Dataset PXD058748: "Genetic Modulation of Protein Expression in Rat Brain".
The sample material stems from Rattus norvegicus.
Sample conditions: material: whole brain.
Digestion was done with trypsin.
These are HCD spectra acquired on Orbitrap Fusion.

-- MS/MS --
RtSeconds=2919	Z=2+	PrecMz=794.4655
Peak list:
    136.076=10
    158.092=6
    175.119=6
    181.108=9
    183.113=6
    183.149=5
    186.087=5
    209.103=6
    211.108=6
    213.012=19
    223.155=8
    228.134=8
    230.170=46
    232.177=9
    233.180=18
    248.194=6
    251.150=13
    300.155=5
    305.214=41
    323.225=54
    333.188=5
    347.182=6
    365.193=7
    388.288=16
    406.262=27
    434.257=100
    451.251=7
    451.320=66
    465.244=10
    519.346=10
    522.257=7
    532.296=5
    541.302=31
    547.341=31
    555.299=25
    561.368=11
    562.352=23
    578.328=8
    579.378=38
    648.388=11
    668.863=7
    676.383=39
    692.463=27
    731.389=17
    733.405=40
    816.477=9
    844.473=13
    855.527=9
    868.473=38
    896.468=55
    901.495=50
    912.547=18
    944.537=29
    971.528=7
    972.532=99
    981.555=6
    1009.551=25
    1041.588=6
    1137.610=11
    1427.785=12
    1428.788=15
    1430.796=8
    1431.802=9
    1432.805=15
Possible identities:
- (tmtpro)-ELEGYLQK(tmtpro) 80%
- (tmtpro)-ELEGYIQK(tmtpro) 15%
Precursor neutral mass: 1586.916 Da
Fragment annotation for the leading candidate: 451.320 is y1; 579.378 is y2; 692.463 is y3; 855.527 is y4; 912.547 is y5; 1041.588 is y6; 434.257 is b1; 547.341 is b2; 676.383 is b3; 733.405 is b4; 896.468 is b5; 1009.551 is b6; 1137.610 is b7; 561.368 is y2-H2O; 562.352 is y2-NH3; 406.262 is a1; 519.346 is a2; 648.388 is a3; 868.473 is a5; 981.555 is a6; 300.155 is internal-LEG; 136.076 is imm(Y); 305.214 is cleaved tag